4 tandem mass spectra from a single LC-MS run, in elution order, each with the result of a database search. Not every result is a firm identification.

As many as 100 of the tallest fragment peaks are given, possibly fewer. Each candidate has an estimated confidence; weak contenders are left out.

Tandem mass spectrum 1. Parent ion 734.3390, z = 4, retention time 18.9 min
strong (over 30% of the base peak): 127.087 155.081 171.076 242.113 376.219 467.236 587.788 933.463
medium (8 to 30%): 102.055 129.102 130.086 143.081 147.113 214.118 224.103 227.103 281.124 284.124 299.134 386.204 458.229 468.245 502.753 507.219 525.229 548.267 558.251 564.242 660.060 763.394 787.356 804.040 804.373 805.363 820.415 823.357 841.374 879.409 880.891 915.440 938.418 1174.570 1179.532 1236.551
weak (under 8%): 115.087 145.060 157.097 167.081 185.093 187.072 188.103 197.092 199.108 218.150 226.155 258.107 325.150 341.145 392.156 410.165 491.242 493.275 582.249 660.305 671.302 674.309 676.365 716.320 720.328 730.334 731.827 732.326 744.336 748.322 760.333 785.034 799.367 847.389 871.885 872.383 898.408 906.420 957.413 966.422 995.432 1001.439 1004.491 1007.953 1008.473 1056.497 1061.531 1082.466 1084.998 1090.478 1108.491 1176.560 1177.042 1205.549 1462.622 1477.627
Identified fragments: 102.055 = Imm-E | 127.087 = a2 | 129.102 = y1-H2O | 130.086 = y1-NH3 | 143.081 = internal GP(+15.99)-CO | 145.060 = internal SG | 147.113 = y1 | 155.081 = b2 | 157.097 = internal PS-CO | 167.081 = internal PS-H2O | 171.076 = internal GP(+15.99) | 185.093 = internal PS | 187.072 = internal GE | 199.108 = internal P(+15.99)P(+15.99)-CO | 214.118 = a3 | 218.150 = y2 | 224.103 = b3-H2O | 226.155 = internal PK | 227.103 = internal P(+15.99)P(+15.99) | 242.113 = b3 | 258.107 = internal P(+15.99)GS | 281.124 = b4-H2O | 284.124 = internal GP(+15.99)P(+15.99) | 299.134 = b4 | 341.145 = internal P(+15.99)GGP(+15.99) | 376.219 = y4 | 386.204 = internal P(+15.99)GSK | 458.229 = y10-H2O(2+) | 467.236 = y10(2+) | 491.242 = y5 | 502.753 = y11(2+) | 507.219 = b6-NH3 | 548.267 = y6 | 558.251 = internal P(+15.99)GSKGD | 564.242 = b7-NH3 | 587.788 = y13(2+) | 676.365 = y7 | 763.394 = y8 | 804.373 = y27(3+) | 820.415 = y9 | 871.885 = b20-H2O(2+) | 872.383 = b20-NH3(2+) | 879.409 = y29(3+) | 880.891 = b20(2+) | 933.463 = y10 | 957.413 = b22-NH3(2+) | 1001.439 = b23(2+) | 1004.491 = y11 | 1061.531 = y12 | 1174.570 = y13
Ranked matches:
#1 GPSGPQGP(+15.99)GGP(+15.99)P(+15.99)GPKGNSGEP(+15.99)GAP(+15.99)GSKGDTGAK [speculative, 35%]
#2 GPSGPQGP(+15.99)GGPP(+15.99)GP(+15.99)KGNSGEP(+15.99)GAP(+15.99)GSKGDTGAK [speculative, 35%]

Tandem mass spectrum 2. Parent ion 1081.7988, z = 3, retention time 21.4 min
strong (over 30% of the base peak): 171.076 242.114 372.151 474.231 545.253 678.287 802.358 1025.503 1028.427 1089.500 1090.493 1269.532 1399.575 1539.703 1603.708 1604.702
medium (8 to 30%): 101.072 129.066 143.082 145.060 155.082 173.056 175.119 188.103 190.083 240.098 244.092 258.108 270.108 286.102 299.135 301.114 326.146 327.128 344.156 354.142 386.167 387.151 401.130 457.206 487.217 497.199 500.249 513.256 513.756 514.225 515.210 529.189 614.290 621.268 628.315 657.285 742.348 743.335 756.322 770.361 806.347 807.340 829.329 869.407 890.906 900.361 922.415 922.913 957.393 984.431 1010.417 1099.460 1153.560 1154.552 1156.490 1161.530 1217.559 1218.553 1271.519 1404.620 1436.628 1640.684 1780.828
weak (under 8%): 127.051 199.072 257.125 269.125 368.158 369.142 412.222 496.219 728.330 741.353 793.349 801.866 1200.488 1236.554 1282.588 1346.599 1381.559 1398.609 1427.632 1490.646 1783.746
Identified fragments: no ion series assigned
Ranked matches: none found

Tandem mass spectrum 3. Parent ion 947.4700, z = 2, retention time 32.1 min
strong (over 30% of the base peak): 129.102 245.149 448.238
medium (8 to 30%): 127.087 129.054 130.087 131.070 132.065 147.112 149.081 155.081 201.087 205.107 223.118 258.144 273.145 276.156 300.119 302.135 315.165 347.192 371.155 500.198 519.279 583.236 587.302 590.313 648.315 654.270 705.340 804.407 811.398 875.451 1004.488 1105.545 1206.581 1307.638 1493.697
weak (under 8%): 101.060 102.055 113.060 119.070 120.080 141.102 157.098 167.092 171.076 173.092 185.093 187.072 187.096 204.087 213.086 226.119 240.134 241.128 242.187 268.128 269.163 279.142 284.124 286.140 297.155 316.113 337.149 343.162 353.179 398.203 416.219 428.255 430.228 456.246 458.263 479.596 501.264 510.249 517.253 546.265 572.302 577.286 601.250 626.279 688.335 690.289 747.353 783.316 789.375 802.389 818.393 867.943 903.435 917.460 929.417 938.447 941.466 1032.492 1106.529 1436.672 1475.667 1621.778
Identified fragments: no ion series assigned
Ranked matches: no reliable match

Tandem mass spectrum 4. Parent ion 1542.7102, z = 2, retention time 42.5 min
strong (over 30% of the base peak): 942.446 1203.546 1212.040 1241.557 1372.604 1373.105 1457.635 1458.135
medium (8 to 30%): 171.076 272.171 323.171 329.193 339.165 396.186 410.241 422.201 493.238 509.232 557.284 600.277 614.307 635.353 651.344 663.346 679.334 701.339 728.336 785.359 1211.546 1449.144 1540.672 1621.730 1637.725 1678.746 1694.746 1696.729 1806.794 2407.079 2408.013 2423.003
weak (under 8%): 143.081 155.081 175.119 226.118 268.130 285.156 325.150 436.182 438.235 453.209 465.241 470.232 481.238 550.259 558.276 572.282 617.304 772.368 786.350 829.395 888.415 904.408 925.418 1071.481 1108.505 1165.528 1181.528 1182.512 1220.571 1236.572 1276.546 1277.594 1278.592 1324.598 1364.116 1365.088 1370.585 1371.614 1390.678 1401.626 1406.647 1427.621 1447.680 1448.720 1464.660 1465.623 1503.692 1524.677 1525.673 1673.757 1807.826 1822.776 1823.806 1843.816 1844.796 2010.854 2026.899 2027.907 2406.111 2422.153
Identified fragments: 175.119 = y1 | 226.118 = internal PGA | 268.130 = internal P(+15.99)GP | 272.171 = y2 | 323.171 = b4-H2O | 325.150 = internal GPP(+15.99)G | 329.193 = y3 | 339.165 = internal PGAP(+15.99) | 396.186 = internal P(+15.99)GPQ | 410.241 = a5 | 422.201 = internal P(+15.99)GPPG | 438.235 = b5 | 453.209 = internal P(+15.99)GPQG | 493.238 = internal P(+15.99)GPPGA | 557.284 = y5 | 600.277 = internal P(+15.99)GPQGF | 614.307 = y6 | 635.353 = a8 | 663.346 = b8 | 701.339 = y7 | 772.368 = y8 | 829.395 = y9 | 925.418 = y10-NH3 | 942.446 = y10 | 1071.481 = y11 | 1211.546 = y25(2+) | 1212.040 = y25(2+)+i | 1241.557 = y13 | 1364.116 = y29-NH3(2+) | 1370.585 = y14 | 1372.604 = y29(2+) | 1373.105 = y29(2+)+i | 1390.678 = b15 | 1427.621 = y15 | 1447.680 = b16 | 1449.144 = y31-NH3(2+) | 1457.635 = y31(2+) | 1458.135 = y31(2+)+i | 1540.672 = y16 | 1637.725 = y17 | 1694.746 = y18 | 1822.776 = y19 | 2026.899 = y21 | 2027.907 = y21+i
Ranked matches:
#1 GLP(+15.99)GPPGAP(+15.99)GPQGFQGPP(+15.99)GEP(+15.99)GEP(+15.99)GASGPMGPR [tentative, 50%]
#2 GLP(+15.99)GPP(+15.99)GAPGPQGFQGPP(+15.99)GEP(+15.99)GEP(+15.99)GASGPMGPR [speculative, 15%]

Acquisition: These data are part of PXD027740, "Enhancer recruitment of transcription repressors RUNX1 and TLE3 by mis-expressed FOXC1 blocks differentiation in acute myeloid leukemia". Material from Homo sapiens was analysed. The sample: strain: Fujioka; material: cultured cells, crosslinked nuclear lysate; clinical group: acute myeloid leukemia; treatment: IgG isotype control pull-down; extract: RIME immunoprecipitate. Enzyme: trypsin. Instrument used: Q Exactive. Fragmentation used: HCD.